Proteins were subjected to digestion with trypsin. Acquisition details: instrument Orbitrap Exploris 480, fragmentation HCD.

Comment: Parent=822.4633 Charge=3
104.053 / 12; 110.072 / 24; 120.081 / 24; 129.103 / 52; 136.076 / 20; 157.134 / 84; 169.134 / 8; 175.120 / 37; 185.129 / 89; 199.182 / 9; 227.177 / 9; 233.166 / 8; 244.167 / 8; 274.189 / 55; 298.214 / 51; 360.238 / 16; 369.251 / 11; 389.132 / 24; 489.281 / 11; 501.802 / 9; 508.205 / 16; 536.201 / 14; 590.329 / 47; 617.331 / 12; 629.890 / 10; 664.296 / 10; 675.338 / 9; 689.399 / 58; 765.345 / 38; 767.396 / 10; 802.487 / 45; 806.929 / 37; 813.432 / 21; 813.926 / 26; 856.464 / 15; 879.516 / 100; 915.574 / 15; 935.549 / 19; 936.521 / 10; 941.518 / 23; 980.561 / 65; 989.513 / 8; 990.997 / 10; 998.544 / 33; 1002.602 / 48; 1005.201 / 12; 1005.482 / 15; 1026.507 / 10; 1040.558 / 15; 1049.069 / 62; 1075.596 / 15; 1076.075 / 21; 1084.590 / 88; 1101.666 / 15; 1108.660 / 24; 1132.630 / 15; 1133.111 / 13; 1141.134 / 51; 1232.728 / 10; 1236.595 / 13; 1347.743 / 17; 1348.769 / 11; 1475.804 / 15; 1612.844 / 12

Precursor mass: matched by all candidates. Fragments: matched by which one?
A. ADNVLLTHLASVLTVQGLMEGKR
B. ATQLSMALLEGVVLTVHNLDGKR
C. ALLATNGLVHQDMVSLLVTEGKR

Answer: C

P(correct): 0.99
Explained peaks: 175.120: y1 | 360.238: y3 | 489.281: y4 | 590.329: y5 | 689.399: y6 | 802.487: y7 | 915.574: y8 | 1002.602: y9 | 501.802: y9++ | 1101.666: y10 | 1232.728: y11 | 1347.743: y12 | 1475.804: y13 | 1612.844: y14 | 806.929: y14++ | 856.464: y15++ | 941.518: y17++ | 998.544: y18++ | 1049.069: y19++ | 1084.590: y20++ | 1141.134: y21++ | 185.129: b2 | 298.214: b3 | 369.251: b4 | 617.331: b12++ | 1040.558: y19-NH3++ | 1075.596: y20-H2O++ | 1076.075: y20-NH3++ | 1132.630: y21-NH3++ | 767.396: b15-NH3++ | 157.134: a2 | 199.182: internal-LL-CO | 227.177: internal-LL | 104.053: immonium M | 110.072: immonium H